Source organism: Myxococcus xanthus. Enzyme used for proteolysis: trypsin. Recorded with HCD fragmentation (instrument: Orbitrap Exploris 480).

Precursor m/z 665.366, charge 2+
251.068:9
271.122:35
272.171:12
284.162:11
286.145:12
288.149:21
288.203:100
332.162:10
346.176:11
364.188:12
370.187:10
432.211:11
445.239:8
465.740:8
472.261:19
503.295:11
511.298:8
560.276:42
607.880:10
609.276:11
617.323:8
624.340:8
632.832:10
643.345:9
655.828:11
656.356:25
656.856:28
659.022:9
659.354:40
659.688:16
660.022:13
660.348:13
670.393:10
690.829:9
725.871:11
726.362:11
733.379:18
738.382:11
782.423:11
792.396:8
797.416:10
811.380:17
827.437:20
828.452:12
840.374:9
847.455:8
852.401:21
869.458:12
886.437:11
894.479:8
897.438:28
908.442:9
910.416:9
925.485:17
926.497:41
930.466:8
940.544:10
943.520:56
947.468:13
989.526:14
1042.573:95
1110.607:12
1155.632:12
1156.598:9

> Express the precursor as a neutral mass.
1328.717 Da, where the mass equals 2 times (m/z − 1.00728).

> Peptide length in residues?
A total of 12 residues.

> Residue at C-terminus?
Arginine, R.

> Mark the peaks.
271.122 b2-17; 288.149 b2; 370.187 b3-17; 472.261 y9^2+; 503.295 y5; 656.356 precursor-18^2+; 656.856 precursor-17^2+; 733.379 y7; 827.437 b7; 828.452 y8-18; 926.497 y9-17; 940.544 b8; 943.520 y9; 1042.573 y10; 1155.632 b11

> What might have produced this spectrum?
MRVPITELSGAR [99%]

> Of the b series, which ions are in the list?
b2, b7, b8 and b11.